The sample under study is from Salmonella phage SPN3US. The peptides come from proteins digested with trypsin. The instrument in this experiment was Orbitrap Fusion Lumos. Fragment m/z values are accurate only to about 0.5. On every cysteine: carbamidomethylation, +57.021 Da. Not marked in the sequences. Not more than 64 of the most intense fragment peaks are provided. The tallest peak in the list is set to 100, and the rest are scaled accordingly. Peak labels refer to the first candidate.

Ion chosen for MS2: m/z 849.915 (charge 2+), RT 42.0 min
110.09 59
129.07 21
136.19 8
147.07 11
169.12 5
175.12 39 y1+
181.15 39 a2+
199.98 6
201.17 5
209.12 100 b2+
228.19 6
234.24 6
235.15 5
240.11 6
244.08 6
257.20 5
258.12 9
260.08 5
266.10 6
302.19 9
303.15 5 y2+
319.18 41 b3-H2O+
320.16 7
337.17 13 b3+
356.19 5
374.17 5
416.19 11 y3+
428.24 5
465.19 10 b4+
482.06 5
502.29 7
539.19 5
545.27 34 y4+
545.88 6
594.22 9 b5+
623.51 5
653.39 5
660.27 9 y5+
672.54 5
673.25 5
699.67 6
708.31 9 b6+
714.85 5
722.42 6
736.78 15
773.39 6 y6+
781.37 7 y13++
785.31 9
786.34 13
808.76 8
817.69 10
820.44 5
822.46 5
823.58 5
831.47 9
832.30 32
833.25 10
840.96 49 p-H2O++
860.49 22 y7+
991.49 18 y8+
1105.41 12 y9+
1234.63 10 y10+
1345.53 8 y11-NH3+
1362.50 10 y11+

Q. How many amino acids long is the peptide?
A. The peptide has 14 residues.

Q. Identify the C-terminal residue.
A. Arginine (R)

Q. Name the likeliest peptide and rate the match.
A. HAQQENMSLDELKR (99%)

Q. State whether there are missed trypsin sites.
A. Yes, 1; the enzyme did not cut after K13.

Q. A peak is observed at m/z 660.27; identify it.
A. m/z 660.27 is assigned as y5+, that is, the last 5 residues (DELKR), charge 1+.